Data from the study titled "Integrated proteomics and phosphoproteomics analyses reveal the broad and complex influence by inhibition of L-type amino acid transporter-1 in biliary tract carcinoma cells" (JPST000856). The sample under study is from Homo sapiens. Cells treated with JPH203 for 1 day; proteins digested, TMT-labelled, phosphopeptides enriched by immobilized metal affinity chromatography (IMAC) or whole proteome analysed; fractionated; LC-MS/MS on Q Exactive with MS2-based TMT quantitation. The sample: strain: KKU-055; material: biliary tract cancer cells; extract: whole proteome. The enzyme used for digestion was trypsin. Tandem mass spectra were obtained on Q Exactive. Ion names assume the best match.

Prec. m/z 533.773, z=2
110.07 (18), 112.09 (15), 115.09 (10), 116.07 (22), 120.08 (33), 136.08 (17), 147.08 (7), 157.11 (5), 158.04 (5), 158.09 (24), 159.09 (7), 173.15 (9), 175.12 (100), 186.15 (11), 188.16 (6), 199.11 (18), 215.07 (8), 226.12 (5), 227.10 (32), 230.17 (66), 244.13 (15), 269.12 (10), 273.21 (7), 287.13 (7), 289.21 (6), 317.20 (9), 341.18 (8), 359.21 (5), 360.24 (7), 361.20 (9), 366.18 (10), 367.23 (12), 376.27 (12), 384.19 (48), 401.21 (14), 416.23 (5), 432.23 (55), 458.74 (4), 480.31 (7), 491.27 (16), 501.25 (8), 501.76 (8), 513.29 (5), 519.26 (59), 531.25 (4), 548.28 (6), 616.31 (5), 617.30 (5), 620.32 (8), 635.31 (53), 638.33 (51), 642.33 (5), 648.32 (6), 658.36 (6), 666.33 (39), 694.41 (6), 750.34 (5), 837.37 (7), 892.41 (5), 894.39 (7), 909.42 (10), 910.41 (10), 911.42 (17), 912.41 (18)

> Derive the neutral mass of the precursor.
With 1.00728 as the proton mass, (m/z − 1.00728) × 2 = 1065.531 Da.

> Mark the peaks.
| m/z | ion |
|---|---|
| 112.09 | imm R-17 |
| 120.08 | imm F |
| 157.11 | y1-18 |
| 158.09 | y1-17 |
| 175.12 | y1 |
| 199.11 | internal PE-28 |
| 227.10 | internal PE |
| 230.17 | intact tag |
| 287.13 | y2-17 |
| 289.21 | a1 |
| 317.20 | b1 |
| 384.19 | y3-17 |
| 401.21 | y3 |
| 432.23 | b2 |
| 491.27 | a3 |
| 501.25 | b3-18 |
| 519.26 | b3 |
| 531.25 | y4-17 |
| 548.28 | y4 |
| 617.30 | y5-18 |
| 635.31 | y5 |
| 638.33 | a4 |
| 648.32 | b4-18 |
| 666.33 | b4 |
| 750.34 | y6 |

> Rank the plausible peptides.
(tmt)-SDSFPER (prob. 0.99)

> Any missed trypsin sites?
Missed cleavages: none.

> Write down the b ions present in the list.
b1, b2, b3 and b4.